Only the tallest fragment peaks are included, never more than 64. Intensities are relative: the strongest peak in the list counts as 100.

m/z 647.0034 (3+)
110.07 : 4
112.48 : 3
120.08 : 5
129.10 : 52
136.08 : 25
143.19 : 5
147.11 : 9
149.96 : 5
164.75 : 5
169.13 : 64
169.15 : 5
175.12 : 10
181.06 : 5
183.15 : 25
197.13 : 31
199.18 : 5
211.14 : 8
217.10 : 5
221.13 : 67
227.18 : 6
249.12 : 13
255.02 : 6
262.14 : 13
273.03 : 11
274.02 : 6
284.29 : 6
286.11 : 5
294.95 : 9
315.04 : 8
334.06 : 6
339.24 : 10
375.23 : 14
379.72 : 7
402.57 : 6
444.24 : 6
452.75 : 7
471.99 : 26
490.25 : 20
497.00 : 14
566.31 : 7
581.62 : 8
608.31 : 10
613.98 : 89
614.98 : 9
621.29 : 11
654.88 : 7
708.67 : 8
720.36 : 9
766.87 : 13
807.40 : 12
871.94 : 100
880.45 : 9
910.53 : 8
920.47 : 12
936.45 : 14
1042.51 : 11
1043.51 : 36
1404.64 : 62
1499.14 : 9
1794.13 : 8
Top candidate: VPPIKPNAGEESVMN(+0.98)LDK
Confidence: 0.99
Calculated mass: 1937.9768 Da; Matched intensity: 55%; Source protein: Succinate dehydrogenase [ubiquinone] flavoprotein subunit, mitochondrial (SDHA, P31040); Residues: 481-498
Ion assignments: 129.10 (y1-H2O), 147.11 (y1), 169.13 (a2), 197.13 (b2), 262.14 (y2), 339.24 (int. PIK), 375.23 (y3), 490.25 (y4), 581.62 (y16(3+)), 613.98 (y17(3+)), 621.29 (y5), 720.36 (y6), 766.87 (y14(2+)), 807.40 (y7), 871.94 (y16(2+)), 920.47 (y17(2+)), 936.45 (y8), 1404.64 (y13)

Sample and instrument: The sample originates from Homo sapiens. Digestion of the proteins employed trypsin. The method of fragmentation was HCD.